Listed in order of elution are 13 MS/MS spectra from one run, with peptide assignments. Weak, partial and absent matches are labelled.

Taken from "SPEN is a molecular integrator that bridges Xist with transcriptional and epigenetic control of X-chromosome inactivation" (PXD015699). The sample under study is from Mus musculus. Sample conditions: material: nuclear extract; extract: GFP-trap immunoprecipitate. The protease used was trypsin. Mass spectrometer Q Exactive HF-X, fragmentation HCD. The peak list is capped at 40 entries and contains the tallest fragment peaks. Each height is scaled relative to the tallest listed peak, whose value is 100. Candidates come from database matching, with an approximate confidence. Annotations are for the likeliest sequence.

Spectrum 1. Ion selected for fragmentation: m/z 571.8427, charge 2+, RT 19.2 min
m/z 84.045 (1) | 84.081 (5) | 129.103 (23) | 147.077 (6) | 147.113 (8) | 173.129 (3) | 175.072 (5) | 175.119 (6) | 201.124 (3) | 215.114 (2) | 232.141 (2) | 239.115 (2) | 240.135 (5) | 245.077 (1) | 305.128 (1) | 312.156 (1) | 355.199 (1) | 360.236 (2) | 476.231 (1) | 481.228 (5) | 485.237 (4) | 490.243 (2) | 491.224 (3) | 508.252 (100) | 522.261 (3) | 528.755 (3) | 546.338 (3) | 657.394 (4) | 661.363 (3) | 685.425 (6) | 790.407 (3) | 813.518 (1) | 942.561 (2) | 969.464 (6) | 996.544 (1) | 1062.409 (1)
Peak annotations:
84.045	E-H2O immonium
84.081	K-NH3 immonium
129.103	y1-H2O
147.113	y1
173.129	a2
201.124	b2
312.156	b3-H2O
685.425	y6
813.518	y7
942.561	y8
Shortlist:
1. VTEKPEKALK (prob. 0.90)
Order not shown by the fragments: V1-T2, P5-L9

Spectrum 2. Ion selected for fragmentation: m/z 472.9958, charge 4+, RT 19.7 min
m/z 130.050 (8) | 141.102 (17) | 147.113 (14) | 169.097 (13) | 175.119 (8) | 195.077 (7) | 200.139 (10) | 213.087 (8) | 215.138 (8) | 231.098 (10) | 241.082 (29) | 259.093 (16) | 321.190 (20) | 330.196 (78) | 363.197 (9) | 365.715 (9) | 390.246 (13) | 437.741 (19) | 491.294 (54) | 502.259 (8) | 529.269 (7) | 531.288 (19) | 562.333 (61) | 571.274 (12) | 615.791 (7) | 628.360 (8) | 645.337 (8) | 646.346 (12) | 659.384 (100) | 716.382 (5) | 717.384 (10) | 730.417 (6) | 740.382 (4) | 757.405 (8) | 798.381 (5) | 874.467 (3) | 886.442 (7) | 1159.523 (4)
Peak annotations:
141.102	internal AP-CO
147.113	y1
169.097	internal AP
231.098	internal EE-CO
241.082	internal EE-H2O
259.093	internal EE
321.190	y6-H2O++
330.196	y6++
365.715	y7++
390.246	y3
437.741	y9++
491.294	y4
502.259	y10++
562.333	y5
571.274	b10-H2O++
615.791	b11++
628.360	b5
659.384	y6
730.417	y7
740.382	b6-NH3
757.405	b6
874.467	y9
886.442	b7
Shortlist:
1. KKLEEEEEGSAPATSRK (prob. 0.99)
Order not shown by the fragments: K1-E5, G9-S10, S15-R16

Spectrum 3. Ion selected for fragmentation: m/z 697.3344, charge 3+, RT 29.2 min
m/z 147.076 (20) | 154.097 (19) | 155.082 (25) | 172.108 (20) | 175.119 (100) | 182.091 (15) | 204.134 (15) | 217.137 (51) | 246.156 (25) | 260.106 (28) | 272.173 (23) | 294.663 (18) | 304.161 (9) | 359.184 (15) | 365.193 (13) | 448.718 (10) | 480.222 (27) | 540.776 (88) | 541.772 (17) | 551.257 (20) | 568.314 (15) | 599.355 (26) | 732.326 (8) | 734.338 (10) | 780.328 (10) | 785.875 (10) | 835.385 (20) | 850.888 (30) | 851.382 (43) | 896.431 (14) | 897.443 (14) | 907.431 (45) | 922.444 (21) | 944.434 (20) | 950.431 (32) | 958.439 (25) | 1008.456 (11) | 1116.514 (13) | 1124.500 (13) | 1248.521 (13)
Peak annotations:
175.119	y1
260.106	b2
294.663	y4++
304.161	y2
359.184	y5++
850.888	y13-NH3++
907.431	y14-NH3++
958.439	b15++
1116.514	b9
Shortlist:
1. MQLMREQAQQEEQRER (prob. 0.90)
Order not shown by the fragments: M1-Q2, L3-Q9, Q10-E11, Q13-R14

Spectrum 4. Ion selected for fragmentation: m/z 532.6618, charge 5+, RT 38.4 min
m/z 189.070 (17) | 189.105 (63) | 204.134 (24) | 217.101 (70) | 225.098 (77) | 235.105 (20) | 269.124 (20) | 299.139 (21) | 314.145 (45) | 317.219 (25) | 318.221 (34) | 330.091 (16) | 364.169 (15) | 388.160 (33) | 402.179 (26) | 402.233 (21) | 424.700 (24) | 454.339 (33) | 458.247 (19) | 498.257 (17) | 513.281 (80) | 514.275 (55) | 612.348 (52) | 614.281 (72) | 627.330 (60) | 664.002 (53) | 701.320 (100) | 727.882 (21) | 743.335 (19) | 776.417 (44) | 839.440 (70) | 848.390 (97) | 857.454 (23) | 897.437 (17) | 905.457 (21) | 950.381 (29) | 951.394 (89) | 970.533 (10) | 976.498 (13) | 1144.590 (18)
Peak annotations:
189.070	b2
402.179	b4
664.002	y17+++
727.882	y12++
839.440	y7-H2O
857.454	y7
897.437	y15++
970.533	y8
Shortlist:
1. MGVNPGNPVDSHSYPHIQNSKQPR (prob. 0.90)
Order not shown by the fragments: M1-G2, V3-N4, P5-N7, P8-V9, D10-H12, S13-H16, Q18-R24
Likely also present: KLLVPAAEGEDSLKK/3 at m/z 533.31, with b4 454.339, y7 776.417, y8 905.457, y9 976.498, y11 1144.590

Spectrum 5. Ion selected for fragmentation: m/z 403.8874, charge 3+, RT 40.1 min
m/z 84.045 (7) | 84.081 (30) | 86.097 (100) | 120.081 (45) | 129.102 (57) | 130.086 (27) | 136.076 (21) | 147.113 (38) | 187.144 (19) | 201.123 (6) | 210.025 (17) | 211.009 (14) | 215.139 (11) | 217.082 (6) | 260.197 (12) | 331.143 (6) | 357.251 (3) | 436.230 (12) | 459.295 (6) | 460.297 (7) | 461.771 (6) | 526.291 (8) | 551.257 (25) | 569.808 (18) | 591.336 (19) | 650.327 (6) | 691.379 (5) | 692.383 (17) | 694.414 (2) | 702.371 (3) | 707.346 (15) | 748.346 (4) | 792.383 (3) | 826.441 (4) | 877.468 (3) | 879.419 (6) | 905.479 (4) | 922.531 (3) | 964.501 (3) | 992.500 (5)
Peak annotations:
84.045	E-H2O immonium
84.081	K-NH3 immonium
86.097	L/I immonium
129.102	y1-H2O
130.086	y1-NH3
136.076	Y immonium
147.113	y1
260.197	y2
461.771	y7++
526.291	y8++
569.808	y9++
691.379	y5-NH3
922.531	y7
Shortlist:
1. ASETLREYLK (prob. 0.99)
Order not shown by the fragments: T4-Y8

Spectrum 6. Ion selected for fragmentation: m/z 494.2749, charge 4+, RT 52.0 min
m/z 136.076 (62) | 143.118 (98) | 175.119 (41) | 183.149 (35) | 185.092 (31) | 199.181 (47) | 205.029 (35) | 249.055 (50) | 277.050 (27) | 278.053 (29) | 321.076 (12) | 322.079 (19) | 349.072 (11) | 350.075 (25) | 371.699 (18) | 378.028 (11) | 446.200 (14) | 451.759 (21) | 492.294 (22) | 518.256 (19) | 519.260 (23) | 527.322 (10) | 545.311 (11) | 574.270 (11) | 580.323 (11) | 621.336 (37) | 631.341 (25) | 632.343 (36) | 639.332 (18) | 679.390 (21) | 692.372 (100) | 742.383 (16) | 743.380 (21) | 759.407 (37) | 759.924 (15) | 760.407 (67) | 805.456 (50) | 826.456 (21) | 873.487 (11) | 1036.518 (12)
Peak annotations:
136.076	Y immonium
143.118	a2
175.119	y1
371.699	y6-NH3++
519.260	internal LQNY
639.332	y10++
742.383	y6-NH3
759.407	y6
759.924	y12++
1036.518	y8
Shortlist:
1. GIGDIKILQNYDNKQVR (prob. 0.90)
Order not shown by the fragments: G1-I5, K6-I7, L8-Q9, N10-Y11, D12-V16
Likely also present: SPIAEAVFR/2 at m/z 495.27, with b2 185.092, y4 492.294, y5 621.336, y6 692.372, y7 805.456

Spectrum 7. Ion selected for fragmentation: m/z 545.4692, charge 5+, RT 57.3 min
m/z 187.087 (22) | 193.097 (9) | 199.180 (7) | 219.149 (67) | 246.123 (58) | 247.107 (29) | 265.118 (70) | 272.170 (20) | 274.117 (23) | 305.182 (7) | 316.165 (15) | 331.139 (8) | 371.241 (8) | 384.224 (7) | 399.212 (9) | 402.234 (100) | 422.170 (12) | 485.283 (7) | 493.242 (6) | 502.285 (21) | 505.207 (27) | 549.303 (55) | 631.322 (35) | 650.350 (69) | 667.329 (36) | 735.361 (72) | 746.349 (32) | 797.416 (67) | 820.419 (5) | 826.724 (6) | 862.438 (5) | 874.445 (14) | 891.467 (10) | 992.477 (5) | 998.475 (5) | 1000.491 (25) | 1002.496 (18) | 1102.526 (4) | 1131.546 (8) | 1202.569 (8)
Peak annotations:
219.149	a2
272.170	y2
316.165	y5++
331.139	internal SWG
371.241	y3
493.242	y8-NH3++
502.285	y4
631.322	y5
667.329	y18+++
735.361	y20+++
746.349	y6
874.445	y7
1000.491	y18++
1002.496	y8
1102.526	y20++
1131.546	y9
1202.569	y10
Shortlist:
1. VFSWGFGGYGRLGHAEQKDEMVPR (prob. 0.90)
Order not shown by the fragments: V1-W4, G5-F6, G7-H14, P23-R24
Likely also present: EYFTFPASK/2 at m/z 545.27, with y3 305.182, y4 402.234, y5 549.303, y6 650.350, y7 797.416

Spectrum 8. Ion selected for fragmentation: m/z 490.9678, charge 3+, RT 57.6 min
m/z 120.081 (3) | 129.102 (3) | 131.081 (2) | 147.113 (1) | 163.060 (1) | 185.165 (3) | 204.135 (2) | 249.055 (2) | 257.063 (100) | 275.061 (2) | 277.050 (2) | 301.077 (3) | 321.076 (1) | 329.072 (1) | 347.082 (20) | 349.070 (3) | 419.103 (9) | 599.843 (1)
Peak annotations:
129.102	y1-H2O
147.113	y1
185.165	a2
Shortlist:
1. VLSAVVQSLVAKEK (prob. 0.60)

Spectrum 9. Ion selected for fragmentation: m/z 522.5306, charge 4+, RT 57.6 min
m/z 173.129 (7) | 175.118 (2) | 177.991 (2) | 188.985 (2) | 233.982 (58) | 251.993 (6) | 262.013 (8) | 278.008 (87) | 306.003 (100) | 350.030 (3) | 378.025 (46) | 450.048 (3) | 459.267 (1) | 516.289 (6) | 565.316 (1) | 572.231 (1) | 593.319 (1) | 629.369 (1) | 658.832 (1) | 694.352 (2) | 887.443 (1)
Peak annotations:
175.118	y1
459.267	y4
516.289	y5
629.369	y6
658.832	b12++
694.352	b13++
Shortlist:
1. SDPEHPGRLVVEAALGNVAR (prob. 0.90)
Order not shown by the fragments: S1-E12, N17-A19

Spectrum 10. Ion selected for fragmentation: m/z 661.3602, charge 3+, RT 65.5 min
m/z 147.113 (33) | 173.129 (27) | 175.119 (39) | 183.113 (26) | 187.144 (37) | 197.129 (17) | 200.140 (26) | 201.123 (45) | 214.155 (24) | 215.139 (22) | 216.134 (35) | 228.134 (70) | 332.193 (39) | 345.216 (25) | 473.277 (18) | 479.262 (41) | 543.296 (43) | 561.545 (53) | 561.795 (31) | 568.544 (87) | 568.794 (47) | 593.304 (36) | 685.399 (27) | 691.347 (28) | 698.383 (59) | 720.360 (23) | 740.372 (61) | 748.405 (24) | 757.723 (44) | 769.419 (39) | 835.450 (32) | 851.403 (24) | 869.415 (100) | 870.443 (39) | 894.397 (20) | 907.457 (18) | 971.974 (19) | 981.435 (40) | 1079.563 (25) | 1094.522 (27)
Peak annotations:
147.113	y1
187.144	a2
197.129	b2-H2O
215.139	b2
228.134	y5-H2O++
345.216	y3
473.277	y5
691.347	b7
698.383	y7
769.419	y8
Shortlist:
1. TLYQGAGPLQAIAPQGAPTK (prob. 0.90)
Order not shown by the fragments: T1-L2, Y3-G7, P8-I12, P14-Q15, G16-A17, P18-T19

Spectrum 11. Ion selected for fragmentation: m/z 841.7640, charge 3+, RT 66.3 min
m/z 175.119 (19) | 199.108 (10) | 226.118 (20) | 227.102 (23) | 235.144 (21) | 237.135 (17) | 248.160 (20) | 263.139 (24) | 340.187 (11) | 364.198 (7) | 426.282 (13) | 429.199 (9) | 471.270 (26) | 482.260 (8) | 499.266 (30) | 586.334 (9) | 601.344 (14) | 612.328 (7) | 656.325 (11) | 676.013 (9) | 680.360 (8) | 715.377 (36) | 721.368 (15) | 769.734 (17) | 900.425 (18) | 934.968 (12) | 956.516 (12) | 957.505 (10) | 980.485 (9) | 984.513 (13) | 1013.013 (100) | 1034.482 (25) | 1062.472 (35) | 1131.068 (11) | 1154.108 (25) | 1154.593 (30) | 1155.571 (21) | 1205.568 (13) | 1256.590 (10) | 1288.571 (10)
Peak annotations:
235.144	a2
248.160	y2
263.139	b2
471.270	a4
482.260	y4
499.266	b4
721.368	y18+++
1013.013	y17++
1131.068	y19++
Shortlist:
1. YVVHPQISALNADRWYQSFTK (prob. 0.90)
Order not shown by the fragments: Y1-V2, P5-Q17, S18-F19, T20-K21

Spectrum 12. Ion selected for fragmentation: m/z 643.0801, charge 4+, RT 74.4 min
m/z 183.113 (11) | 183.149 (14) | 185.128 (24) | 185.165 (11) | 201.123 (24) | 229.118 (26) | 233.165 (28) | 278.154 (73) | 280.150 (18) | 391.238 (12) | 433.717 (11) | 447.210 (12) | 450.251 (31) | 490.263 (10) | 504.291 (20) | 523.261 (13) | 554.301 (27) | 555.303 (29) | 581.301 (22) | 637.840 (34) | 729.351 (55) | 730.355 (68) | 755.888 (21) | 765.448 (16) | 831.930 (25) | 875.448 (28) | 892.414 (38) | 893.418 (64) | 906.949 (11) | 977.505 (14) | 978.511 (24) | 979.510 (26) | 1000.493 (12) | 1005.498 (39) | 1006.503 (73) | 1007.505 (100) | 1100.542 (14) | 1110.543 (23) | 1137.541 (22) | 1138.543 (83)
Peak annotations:
185.128	b2
450.251	y8++
581.301	y10++
637.840	y11++
831.930	y15++
875.448	y16++
1000.493	y18++
Shortlist:
1. IAAGLGSSYSGSMLLFDGLGGHFRR (prob. 0.90)
Order not shown by the fragments: I1-A2, A3-S7, S8-Y9, G11-L14, F16-D17, G18-R25

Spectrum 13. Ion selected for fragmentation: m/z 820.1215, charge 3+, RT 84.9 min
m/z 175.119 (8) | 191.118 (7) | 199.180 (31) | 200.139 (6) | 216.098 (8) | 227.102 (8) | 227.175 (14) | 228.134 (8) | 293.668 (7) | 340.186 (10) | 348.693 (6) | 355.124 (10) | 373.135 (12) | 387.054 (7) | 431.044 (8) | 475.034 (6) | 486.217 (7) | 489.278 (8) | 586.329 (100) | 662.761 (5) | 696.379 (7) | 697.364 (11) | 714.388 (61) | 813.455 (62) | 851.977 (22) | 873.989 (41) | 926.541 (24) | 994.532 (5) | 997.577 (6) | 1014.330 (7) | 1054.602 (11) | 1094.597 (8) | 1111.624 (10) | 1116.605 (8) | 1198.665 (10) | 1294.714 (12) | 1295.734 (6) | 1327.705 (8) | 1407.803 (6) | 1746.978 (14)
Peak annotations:
199.180	a2
227.175	b2
340.186	internal IPE
355.124	internal EEN-H2O
373.135	internal EEN
486.217	internal IEEN
873.989	y15++
1094.597	y9
1116.605	y19++
1294.714	y11
1407.803	y12
1746.978	y15
Shortlist:
1. IIEENIPELLSLNLSSNRLYK (prob. 0.90)
Order not shown by the fragments: E3-I6, P7-L9, S11-L12, N13-K21